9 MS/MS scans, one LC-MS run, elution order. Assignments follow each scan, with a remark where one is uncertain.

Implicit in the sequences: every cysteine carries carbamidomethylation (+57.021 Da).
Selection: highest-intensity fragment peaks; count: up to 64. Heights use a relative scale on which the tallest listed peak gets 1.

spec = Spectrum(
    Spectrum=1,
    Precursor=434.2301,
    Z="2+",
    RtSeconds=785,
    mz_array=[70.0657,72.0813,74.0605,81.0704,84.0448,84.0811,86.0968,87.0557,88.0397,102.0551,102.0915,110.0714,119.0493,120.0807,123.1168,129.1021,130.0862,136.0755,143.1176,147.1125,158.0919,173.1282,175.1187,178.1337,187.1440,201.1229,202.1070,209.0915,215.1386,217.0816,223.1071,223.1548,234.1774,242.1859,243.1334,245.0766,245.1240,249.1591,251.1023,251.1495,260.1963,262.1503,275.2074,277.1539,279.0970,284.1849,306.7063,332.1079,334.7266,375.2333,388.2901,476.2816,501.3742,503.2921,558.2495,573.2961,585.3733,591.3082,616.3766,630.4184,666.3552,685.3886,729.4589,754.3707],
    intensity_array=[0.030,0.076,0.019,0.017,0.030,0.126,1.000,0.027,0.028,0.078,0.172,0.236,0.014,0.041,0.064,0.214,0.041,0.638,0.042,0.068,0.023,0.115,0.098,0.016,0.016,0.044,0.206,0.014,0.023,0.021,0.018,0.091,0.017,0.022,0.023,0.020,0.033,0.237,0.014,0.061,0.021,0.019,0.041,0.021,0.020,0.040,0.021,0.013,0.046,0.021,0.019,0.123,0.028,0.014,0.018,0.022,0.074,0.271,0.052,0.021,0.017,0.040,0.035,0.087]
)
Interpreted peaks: 175.1187 -> y1, 262.1503 -> y2, 375.2333 -> y3, 476.2816 -> y4, 591.3082 -> y5, 754.3707 -> y6, 277.1539 -> b2, 158.0919 -> y1-NH3, 245.1240 -> y2-NH3, 573.2961 -> y5-H2O, 249.1591 -> a2, 173.1282 -> internal LS-CO, 187.1440 -> internal TL-CO, 201.1229 -> internal LS, 215.1386 -> internal TL, 217.0816 -> internal DT, 251.1023 -> internal YD-CO, 279.0970 -> internal YD, 74.0605 -> imm(T), 86.0968 -> imm(L/I), 88.0397 -> imm(D), 136.0755 -> imm(Y)
Match: LYDTLSR (confidence 95%)
Precursor error: -4.8 ppm; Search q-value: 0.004; Residues whose order the peaks leave open: none

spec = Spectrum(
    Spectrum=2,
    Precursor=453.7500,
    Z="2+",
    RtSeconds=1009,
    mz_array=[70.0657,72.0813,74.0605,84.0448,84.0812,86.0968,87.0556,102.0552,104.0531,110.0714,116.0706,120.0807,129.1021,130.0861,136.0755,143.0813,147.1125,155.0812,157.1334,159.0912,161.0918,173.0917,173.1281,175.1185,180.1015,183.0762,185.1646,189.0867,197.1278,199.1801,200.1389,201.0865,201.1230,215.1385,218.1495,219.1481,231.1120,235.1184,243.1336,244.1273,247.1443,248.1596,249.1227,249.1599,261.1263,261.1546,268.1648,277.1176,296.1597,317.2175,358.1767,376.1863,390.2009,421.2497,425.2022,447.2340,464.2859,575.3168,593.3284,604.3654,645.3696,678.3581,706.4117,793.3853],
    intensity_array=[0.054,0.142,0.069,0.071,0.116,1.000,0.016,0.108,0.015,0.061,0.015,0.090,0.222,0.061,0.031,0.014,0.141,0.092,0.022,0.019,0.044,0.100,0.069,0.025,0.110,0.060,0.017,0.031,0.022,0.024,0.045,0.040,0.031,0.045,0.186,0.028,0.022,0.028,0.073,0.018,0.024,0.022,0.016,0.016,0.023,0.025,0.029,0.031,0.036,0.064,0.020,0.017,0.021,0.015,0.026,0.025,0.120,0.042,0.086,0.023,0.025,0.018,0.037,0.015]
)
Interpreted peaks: 147.1125 -> y1, 464.2859 -> y4, 593.3284 -> y5, 243.1336 -> b2, 129.1021 -> y1-H2O, 130.0861 -> y1-NH3, 575.3168 -> y5-H2O, 296.1597 -> b3-H2O, 425.2022 -> b4-H2O, 102.0552 -> a1, 215.1385 -> a2, 173.0917 -> internal AE-CO, 183.0762 -> internal AE-H2O, 201.0865 -> internal AE, 390.2009 -> internal ELF, 84.0448 -> imm(E-H2O), 84.0812 -> imm(K-NH3), 86.0968 -> imm(L/I), 120.0807 -> imm(F)
Match: ELAELFGK (confidence 65%); alternatively something unlisted (confidence 35%)

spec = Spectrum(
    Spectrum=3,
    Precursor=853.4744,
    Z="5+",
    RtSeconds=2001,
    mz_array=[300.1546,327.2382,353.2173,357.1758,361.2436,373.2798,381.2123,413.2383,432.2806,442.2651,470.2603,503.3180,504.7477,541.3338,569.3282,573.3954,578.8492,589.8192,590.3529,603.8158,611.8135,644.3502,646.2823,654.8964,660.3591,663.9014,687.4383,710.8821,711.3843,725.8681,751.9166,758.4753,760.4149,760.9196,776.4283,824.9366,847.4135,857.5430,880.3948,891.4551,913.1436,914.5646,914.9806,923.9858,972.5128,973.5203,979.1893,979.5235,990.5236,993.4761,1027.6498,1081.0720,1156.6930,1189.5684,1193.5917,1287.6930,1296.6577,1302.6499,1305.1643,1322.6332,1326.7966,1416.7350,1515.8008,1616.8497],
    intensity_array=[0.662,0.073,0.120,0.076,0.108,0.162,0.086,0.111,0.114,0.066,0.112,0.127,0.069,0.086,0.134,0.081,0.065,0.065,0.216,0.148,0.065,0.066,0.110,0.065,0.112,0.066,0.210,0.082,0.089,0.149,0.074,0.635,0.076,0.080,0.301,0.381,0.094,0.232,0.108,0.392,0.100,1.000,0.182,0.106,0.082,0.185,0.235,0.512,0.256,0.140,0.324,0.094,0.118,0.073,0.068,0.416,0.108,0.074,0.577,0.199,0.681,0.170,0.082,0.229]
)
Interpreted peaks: none made
Match: unassigned

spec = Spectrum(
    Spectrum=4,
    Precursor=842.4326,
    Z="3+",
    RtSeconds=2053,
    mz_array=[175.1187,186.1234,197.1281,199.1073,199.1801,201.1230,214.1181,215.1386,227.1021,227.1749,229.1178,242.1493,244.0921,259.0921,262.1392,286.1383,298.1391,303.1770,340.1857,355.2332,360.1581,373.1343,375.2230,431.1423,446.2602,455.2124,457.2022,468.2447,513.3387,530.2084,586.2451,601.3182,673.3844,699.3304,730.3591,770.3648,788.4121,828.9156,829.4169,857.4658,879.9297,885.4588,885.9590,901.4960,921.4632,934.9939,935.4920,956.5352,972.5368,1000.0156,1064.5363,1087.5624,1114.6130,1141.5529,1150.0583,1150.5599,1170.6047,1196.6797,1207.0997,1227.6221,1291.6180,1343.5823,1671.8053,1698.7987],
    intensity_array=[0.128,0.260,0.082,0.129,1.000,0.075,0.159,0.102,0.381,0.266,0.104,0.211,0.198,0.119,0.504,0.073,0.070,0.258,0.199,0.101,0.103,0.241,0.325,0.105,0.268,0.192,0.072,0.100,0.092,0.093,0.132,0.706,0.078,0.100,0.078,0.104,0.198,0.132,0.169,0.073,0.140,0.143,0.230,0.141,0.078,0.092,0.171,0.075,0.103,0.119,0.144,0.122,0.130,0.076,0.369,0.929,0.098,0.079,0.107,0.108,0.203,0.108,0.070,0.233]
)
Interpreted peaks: none made
Match: unknown

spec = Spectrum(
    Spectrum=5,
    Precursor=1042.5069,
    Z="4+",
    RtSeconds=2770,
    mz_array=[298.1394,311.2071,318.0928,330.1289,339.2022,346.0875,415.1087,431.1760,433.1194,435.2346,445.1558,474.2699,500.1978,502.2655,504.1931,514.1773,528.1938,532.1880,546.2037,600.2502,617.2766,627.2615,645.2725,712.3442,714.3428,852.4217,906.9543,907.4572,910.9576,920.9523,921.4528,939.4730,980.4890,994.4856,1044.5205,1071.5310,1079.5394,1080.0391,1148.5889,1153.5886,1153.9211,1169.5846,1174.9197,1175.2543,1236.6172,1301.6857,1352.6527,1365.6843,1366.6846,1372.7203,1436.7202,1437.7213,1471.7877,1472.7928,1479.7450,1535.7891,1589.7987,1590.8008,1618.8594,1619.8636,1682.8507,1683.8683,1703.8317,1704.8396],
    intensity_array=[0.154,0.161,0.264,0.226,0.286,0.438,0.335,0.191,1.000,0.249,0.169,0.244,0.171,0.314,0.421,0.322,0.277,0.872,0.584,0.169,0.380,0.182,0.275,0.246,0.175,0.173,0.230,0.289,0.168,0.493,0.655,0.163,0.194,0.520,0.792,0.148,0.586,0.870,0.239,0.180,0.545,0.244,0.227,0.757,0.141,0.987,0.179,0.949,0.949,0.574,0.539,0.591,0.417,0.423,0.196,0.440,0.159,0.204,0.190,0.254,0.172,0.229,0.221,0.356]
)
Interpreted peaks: none made
Match: unidentified

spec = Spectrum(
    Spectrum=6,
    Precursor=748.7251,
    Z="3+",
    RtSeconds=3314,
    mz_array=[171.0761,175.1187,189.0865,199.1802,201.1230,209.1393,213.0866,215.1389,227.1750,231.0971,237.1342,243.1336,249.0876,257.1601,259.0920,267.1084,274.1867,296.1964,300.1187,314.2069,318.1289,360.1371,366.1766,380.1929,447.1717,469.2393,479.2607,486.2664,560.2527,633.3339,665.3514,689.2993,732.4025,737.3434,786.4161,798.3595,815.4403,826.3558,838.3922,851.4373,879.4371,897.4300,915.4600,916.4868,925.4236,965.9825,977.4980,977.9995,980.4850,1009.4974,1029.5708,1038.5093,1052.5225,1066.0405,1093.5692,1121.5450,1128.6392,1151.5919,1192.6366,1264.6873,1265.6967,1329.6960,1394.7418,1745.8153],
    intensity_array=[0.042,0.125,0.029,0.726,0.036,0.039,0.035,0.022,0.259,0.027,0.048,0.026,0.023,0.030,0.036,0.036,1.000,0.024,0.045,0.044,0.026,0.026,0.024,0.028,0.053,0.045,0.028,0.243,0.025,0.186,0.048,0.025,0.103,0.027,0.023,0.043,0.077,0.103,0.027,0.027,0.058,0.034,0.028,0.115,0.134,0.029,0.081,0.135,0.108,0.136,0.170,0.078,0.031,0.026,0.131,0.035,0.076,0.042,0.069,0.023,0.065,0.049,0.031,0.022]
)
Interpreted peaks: none made
Match: no confident match

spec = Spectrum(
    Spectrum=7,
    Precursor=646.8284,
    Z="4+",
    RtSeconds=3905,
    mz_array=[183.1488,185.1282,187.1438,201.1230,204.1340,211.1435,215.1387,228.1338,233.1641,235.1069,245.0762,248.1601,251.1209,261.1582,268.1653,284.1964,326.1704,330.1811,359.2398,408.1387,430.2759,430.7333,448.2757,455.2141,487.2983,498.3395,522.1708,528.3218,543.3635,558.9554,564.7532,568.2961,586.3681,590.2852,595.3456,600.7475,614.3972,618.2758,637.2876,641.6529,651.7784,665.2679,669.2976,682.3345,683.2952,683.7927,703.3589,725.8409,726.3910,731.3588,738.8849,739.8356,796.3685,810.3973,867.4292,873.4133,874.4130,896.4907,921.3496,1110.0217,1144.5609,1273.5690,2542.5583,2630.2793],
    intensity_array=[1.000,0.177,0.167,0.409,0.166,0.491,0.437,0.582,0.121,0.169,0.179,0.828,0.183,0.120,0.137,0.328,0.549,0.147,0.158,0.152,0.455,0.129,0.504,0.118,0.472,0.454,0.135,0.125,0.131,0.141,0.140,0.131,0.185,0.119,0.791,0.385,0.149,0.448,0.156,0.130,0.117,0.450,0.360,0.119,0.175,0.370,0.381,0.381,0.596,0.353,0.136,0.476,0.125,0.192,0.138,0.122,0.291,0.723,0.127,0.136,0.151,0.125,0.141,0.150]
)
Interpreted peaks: none made
Match: not identified

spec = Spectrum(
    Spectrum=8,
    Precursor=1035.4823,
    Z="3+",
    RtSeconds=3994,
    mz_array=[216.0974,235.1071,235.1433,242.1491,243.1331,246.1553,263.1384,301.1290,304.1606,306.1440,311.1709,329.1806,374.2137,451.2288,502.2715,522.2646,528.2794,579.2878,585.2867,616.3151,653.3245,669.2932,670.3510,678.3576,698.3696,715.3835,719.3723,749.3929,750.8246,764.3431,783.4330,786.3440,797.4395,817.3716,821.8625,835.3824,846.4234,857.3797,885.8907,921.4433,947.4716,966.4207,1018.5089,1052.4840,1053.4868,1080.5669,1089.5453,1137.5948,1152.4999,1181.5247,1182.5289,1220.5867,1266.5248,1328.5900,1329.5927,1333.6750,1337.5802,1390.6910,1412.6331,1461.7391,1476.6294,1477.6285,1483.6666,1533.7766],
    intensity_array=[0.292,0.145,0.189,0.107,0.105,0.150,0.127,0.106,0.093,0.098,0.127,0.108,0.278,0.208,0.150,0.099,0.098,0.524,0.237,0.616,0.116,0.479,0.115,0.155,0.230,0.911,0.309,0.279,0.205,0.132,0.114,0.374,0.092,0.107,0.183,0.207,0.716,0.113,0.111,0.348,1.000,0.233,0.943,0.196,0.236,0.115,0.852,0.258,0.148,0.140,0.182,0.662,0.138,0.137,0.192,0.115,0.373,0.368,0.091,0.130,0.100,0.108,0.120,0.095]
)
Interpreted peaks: none made
Match: no reliable match
Seems to contain ions of: VYGTDDLAMWNAYAAAGLMAATMVNQGAAR (3+, m/z 1035.15): 246.1553 -> y2, 263.1384 -> b2, 374.2137 -> y4, 502.2715 -> y5, 616.3151 -> y6, 715.3835 -> y7, 764.3431 -> b7, 835.3824 -> b8, 846.4234 -> y8, 947.4716 -> y9, 966.4207 -> b9, 1018.5089 -> y10, 1089.5453 -> y11, 1152.4999 -> b10, 1220.5867 -> y12, 1333.6750 -> y13, 1337.5802 -> b12, 1390.6910 -> y14, 1461.7391 -> y15

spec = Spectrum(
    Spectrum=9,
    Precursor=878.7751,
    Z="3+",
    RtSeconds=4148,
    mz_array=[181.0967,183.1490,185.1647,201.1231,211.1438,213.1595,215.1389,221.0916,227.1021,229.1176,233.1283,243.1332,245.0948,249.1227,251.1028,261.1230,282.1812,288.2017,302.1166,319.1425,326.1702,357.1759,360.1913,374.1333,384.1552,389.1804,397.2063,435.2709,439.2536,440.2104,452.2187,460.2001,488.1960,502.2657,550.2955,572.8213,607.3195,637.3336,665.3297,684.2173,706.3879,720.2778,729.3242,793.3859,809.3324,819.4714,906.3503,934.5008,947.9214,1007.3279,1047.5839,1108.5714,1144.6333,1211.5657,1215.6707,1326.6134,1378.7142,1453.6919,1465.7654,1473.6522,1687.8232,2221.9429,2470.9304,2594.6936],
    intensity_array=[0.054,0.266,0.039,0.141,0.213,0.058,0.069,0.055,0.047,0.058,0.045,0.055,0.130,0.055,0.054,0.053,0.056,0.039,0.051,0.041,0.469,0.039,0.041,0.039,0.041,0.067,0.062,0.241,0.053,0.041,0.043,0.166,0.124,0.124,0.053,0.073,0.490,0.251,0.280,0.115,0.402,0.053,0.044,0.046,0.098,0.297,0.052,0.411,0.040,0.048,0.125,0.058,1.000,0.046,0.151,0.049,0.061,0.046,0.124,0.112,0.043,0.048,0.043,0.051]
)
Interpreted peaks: none made
Match: unidentified

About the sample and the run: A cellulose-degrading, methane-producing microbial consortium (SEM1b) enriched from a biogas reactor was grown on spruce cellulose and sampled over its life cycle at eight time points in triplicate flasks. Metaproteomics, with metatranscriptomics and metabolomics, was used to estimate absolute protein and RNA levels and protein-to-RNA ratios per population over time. Sample conditions: organism: SEM1b microbial consortium (Ruminiclostridium thermocellum, Coprothermobacter proteolyticus, Methanothermobacter thermautotrophicus and others); material: cells from culture; medium: spruce cellulose medium; time: 18 h. Proteolysis was carried out with trypsin. Measured on Q Exactive (HCD).